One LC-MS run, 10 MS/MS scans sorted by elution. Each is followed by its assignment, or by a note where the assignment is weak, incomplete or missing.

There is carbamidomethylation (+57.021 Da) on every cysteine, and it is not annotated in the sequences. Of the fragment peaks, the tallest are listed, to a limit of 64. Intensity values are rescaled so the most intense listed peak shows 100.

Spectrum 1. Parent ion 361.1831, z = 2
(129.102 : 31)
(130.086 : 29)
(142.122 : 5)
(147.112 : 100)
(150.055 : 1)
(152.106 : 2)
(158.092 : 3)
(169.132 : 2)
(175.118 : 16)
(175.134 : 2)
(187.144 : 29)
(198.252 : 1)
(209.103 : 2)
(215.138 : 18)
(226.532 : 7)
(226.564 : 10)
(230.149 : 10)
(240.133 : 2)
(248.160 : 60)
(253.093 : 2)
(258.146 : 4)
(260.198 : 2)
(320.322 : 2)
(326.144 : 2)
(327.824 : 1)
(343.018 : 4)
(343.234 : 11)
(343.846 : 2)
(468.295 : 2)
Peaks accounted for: none made
Possible identities: not identified

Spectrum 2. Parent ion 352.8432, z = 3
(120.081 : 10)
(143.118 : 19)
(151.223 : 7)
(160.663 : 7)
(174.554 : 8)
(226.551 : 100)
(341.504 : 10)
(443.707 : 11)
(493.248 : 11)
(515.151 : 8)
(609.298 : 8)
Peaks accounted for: none made
Possible identities: unknown

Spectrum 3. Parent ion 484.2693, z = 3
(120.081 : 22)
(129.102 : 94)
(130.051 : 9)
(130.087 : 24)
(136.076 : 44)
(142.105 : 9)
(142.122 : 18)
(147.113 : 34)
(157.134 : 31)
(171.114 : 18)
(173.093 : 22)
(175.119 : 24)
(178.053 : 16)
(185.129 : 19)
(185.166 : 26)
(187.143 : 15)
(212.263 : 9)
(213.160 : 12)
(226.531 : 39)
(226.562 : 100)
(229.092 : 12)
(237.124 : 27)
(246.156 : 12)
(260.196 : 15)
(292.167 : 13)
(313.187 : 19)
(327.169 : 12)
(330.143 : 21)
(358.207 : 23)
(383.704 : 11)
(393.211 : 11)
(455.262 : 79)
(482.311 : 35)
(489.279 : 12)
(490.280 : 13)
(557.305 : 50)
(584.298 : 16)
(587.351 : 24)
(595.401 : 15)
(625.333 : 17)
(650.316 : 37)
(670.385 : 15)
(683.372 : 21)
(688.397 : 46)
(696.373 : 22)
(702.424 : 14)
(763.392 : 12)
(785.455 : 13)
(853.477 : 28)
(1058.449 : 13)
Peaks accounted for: y1+ 147.113, y2+ 260.196, y5+ 587.351, y6+ 688.397, b2+ 292.167, b3+ 393.211, b6+ 650.316, b7+ 763.392, y1-H2O+ 129.102, y1-NH3+ 130.087, y6-H2O+ 670.385, internal-TNN 330.143, Y immonium 136.076
Possible identities:
#1 YKTAADITNNVIK - 95%
Chemical formula: C64H107N17O21
Bonds covered: 7 of 12
Probably mixed in: LGLVEPPNK (2+), giving b2+ 171.114, y3+ 358.207, y4+ 455.262, y6+ 683.372, y8+ 853.477

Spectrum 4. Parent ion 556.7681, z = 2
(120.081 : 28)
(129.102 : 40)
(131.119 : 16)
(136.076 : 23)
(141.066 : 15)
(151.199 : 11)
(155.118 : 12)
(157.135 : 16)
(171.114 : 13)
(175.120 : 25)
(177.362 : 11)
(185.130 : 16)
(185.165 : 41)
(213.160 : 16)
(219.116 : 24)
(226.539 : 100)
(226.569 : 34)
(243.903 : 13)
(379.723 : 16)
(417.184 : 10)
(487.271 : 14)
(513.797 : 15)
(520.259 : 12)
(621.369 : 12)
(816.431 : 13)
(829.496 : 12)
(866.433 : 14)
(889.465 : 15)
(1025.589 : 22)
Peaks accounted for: none made
Possible identities: no peptide assigned

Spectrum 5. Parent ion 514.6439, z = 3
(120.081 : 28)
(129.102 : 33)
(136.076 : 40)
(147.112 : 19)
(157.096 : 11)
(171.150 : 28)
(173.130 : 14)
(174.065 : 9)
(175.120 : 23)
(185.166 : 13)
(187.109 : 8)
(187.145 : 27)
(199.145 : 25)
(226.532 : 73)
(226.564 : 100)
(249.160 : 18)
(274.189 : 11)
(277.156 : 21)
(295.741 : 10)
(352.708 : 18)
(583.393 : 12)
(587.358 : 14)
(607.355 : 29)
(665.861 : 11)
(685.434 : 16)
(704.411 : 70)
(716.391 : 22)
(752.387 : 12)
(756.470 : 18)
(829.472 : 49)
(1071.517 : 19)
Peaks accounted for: y1+ 175.120, y2+ 274.189, y5+ 607.355, y6+ 704.411, y6++ 352.708, b2+ 157.096, a2+ 129.102, F immonium 120.081
Possible identities:
#1 VGKQIVNVPSFVVR - 90%
Chemical formula: C71H120N20O18
Bonds covered: 5 of 13

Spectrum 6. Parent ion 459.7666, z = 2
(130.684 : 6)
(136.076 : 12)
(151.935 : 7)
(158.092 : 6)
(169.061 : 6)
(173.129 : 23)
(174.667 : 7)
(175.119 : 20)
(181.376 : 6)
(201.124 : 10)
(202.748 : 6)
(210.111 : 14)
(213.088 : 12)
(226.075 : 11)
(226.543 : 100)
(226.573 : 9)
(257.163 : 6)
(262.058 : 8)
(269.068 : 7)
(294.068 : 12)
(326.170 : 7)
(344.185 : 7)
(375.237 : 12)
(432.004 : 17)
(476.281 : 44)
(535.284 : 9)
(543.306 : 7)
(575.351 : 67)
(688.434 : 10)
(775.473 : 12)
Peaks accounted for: y1+ 175.119, y3+ 375.237, y4+ 476.281, y5+ 575.351, y6+ 688.434, y7+ 775.473, b3+ 344.185, y1-NH3+ 158.092, y2-NH3+ 257.163, b2-H2O+ 213.088, b3-H2O+ 326.170, internal-SL-CO 173.129, internal-SL 201.124
Possible identities:
#1 [Acetyl]-TSLVTTVR - 98%
Chemical formula: C39H71N11O14
Bonds covered: 6 of 7

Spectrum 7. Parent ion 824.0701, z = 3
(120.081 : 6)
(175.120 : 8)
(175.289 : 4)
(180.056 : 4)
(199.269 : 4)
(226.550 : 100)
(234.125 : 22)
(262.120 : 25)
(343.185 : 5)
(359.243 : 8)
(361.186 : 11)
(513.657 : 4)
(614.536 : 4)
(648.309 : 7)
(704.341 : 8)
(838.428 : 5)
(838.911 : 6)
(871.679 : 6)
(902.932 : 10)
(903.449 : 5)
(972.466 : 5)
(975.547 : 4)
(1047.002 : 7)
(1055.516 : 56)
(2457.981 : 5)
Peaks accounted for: y1+ 175.120, y3+ 359.243, y14++ 838.428, y15++ 902.932, y18++ 1055.516, b2+ 262.120, b3+ 361.186, y18-NH3++ 1047.002, a2+ 234.125, F immonium 120.081
Possible identities:
#1 NFVPAHEMIERGDWQVSDIAR - 90%
Chemical formula: C108H164N32O33S
Bonds covered: 6 of 20

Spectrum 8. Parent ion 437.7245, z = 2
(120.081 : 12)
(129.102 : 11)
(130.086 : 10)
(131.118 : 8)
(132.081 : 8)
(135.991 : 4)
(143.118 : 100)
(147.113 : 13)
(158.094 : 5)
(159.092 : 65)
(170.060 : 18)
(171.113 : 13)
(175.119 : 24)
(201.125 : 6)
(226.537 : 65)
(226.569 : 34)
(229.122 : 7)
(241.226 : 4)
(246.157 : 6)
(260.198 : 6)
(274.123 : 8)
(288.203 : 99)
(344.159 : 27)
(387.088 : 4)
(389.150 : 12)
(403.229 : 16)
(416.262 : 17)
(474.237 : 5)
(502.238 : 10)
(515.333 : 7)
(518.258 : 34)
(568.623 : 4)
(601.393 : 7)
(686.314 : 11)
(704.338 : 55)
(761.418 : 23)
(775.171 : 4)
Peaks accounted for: y1+ 175.119, y2+ 288.203, y3+ 403.229, y4+ 518.258, y5+ 704.338, b2+ 171.113, y1-NH3+ 158.094, y5-NH3++ 344.159, a2+ 143.118, W immonium 159.092
Possible identities:
#1 GLWDDIR - 85%
Chemical formula: C39H59N11O12
Bonds covered: 5 of 6

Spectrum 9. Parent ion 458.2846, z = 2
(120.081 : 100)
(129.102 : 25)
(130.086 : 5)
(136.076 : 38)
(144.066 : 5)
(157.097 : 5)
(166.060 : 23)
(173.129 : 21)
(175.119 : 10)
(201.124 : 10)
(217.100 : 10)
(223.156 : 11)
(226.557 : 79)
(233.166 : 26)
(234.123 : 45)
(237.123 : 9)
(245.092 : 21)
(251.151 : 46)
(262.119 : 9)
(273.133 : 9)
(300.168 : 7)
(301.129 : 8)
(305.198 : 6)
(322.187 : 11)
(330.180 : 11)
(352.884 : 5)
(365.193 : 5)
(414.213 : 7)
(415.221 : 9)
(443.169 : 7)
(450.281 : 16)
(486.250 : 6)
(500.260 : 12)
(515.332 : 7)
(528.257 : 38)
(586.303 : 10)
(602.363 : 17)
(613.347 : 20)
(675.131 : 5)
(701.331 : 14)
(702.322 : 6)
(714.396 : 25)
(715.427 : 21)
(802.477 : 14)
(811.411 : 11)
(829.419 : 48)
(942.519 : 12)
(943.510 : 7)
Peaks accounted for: y1+ 175.119, y4+ 515.332, y5+ 602.363, y7+ 802.477, b2+ 201.124, a2+ 173.129
Possible identities:
#1 LSLSLNLR - 70%
#2 TVLSVAVAR - 15%
More than one peptide fits the precursor and some of the fragments.

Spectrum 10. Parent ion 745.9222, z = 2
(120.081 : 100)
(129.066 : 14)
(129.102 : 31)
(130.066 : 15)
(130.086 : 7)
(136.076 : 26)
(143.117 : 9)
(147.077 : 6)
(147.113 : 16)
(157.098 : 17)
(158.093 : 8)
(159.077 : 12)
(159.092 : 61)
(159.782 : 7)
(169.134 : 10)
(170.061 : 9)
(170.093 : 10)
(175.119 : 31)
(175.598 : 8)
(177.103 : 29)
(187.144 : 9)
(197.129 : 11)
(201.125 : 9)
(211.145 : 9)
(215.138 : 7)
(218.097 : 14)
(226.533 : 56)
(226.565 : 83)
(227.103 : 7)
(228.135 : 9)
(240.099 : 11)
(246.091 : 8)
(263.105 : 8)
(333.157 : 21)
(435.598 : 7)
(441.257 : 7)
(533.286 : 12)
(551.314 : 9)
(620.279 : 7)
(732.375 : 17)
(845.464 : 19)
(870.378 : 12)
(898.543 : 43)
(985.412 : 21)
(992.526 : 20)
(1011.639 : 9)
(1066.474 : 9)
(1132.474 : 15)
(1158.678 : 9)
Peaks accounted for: y1+ 175.119, y8+ 898.543, y9+ 1011.639, y10+ 1158.678, b3+ 333.157, y8-NH3++ 441.257, a2+ 158.093, F immonium 120.081
Possible identities:
#1 NAFFIPTLEGLLR - 65%

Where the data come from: Taxon: Fomitopsis pinicola. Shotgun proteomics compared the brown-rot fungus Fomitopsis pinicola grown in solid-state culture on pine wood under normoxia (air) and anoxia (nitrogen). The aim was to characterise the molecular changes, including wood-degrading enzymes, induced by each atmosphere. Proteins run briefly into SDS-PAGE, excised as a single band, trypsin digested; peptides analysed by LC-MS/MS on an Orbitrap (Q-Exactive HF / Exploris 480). The proteins had been digested by trypsin. Instrument for these spectra: Orbitrap Exploris 480.